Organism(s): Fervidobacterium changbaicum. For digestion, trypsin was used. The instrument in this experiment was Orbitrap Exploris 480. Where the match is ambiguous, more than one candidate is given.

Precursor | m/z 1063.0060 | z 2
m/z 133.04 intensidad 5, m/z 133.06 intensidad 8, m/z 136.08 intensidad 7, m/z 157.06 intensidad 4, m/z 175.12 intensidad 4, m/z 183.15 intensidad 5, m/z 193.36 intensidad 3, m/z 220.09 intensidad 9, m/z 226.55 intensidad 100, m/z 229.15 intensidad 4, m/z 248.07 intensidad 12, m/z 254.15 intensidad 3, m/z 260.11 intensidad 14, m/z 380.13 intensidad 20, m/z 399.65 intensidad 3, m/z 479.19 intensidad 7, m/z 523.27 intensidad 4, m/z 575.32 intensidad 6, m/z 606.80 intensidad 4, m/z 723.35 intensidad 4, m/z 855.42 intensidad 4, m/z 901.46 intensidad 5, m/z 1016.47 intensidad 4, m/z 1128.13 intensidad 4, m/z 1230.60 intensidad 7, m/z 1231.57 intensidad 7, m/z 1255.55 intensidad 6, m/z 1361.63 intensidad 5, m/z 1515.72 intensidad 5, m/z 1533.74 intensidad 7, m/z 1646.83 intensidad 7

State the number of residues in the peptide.
Peptide length = 18 residues.

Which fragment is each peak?
380.13 = y3+ | 220.09 = y2+ | 133.06 = y1+ | 1533.74 = b13+ | 1230.60 = b10+ | 136.08 = imm Y | 1646.83 = b14+ | 479.19 = y4+ | 575.32 = b5+ | 1515.72 = b13-H2O+ | 1361.63 = b11+ | 901.46 = b7+ | 133.04 = imm C(cam) | 1016.47 = b8+ | 606.80 = b10-H2O++ | 723.35 = b12-NH3++

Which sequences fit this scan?
KTMTIYYDTLMTAIVC[+57.0215]SN, probability 0.99

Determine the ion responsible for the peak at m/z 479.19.
m/z 479.19 is due to y4+, that is, the last 4 residues (VCSN), charge 1+.

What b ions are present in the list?
b5, b7, b8, b10, b11, b13 and b14.